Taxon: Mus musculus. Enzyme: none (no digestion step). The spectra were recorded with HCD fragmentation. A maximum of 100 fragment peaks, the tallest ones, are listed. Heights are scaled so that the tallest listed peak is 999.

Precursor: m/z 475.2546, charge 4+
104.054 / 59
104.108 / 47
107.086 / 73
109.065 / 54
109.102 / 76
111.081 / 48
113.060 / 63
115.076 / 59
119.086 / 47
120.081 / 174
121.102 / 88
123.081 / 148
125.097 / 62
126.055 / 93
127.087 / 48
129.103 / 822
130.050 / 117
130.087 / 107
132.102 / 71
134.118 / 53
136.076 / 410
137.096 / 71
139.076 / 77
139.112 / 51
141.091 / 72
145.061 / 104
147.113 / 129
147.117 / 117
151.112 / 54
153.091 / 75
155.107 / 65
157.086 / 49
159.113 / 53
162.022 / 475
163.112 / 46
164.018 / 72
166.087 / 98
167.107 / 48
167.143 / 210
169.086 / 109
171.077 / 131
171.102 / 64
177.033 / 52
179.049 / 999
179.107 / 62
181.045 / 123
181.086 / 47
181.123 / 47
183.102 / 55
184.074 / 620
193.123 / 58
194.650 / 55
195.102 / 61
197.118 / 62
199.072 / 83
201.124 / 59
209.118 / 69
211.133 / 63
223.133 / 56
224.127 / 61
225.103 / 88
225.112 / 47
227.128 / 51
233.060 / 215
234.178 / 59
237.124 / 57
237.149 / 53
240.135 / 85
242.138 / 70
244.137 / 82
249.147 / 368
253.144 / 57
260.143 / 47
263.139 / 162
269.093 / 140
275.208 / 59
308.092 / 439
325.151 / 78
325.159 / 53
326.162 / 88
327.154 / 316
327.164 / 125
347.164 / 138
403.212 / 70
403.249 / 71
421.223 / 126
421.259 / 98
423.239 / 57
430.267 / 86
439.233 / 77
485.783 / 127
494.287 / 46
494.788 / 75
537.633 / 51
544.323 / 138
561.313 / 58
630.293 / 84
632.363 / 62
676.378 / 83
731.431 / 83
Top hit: ESAMKTYVEKVDELKK
Conf.: 99%
Matched intensity: 23%; Bond coverage: 11 of 15; From protein: Acyl-CoA-binding protein (Dbi, P31786); Neutral mass: 1896.989 Da; Residues the ladder does not order: E1-S2, M4-K5, T6-Y7, D12-E13
Peaks accounted for: 129.103 -> y1-H2O | 136.076 -> immonium Y | 544.323 -> y9²⁺ | 147.113 -> y1 | 485.783 -> y8-H2O²⁺ | 130.087 -> y1-NH3 | 421.259 -> y7-H2O²⁺ | 430.267 -> y7²⁺ | 630.293 -> b6-H2O | 199.072 -> b2-H2O | 731.431 -> y6 | 676.378 -> y11²⁺ | 494.788 -> y8²⁺ | 632.363 -> y5 | 104.054 -> immonium M | 275.208 -> y2 | 561.313 -> y14³⁺ | 194.650 -> y3²⁺ | 537.633 -> y13³⁺